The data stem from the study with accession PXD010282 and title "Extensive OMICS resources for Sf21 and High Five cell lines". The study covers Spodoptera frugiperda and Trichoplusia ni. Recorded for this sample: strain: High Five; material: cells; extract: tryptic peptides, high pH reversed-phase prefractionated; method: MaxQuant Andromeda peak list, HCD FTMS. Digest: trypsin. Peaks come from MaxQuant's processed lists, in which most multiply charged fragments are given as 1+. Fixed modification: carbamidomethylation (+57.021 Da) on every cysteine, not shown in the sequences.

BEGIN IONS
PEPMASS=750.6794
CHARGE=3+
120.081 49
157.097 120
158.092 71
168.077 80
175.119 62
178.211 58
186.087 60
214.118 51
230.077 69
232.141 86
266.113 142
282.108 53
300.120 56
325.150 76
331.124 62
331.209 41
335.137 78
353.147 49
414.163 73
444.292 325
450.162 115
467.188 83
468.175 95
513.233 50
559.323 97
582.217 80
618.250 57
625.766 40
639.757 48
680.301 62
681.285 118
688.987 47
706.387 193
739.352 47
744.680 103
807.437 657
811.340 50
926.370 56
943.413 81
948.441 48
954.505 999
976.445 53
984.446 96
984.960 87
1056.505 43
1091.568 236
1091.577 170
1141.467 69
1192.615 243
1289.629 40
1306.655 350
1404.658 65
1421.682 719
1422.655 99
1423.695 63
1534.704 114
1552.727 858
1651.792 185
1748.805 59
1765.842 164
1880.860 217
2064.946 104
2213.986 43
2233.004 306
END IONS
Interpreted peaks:
175.119	y1
232.141	y2
331.209	y3
444.292	y4
559.323	y5
706.387	y6
807.437	y7
954.505	y8
1091.568	y9
1192.615	y10
1306.655	y11
1421.682	y12
1552.727	y13
1651.792	y14
1765.842	y15
1880.860	y16
984.446	y17++
2064.946	y18
688.987	y18+++
186.087	b2
1289.629	y11-NH3
1404.658	y12-NH3
1534.704	y13-H2O
1748.805	y15-NH3
168.077	b2-H2O
266.113	b3-NH3
353.147	b4-NH3
467.188	b5-H2O
468.175	b5-NH3
582.217	b6-NH3
680.301	b7-H2O
681.285	b7-NH3
811.340	b8-H2O
926.370	b9-H2O
1141.467	b11-H2O
639.757	b12-H2O++
158.092	a2
744.680	p-H2O+++
157.097	VG internal
214.118	NV internal
230.077	DN internal
282.108	PSD-H2O internal
300.120	PSD internal
331.124	N[Deamidated]NT internal
414.163	PSDN internal
513.233	PSDNV internal
120.081	F immonium
Best candidate: QGPSDNVMN[Deamidated]NTHFTFDLVGR
How sure: very likely, 90%
Competing matches: QGPSDNVMNN[Deamidated]THFTFDLVGR [long shot, 5%]
The doubt is over which residue is modified.
Modified residues: deamidation on N9 | Backbone bonds with an ion: 18 of 19 | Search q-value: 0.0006 | Protein match: Saccharopine dehydrogenase-like oxidoreductase (LOC113496382, A0A7E5VSQ4) | Organism: Trichoplusia ni | Residues whose order the peaks leave open: Q1-G2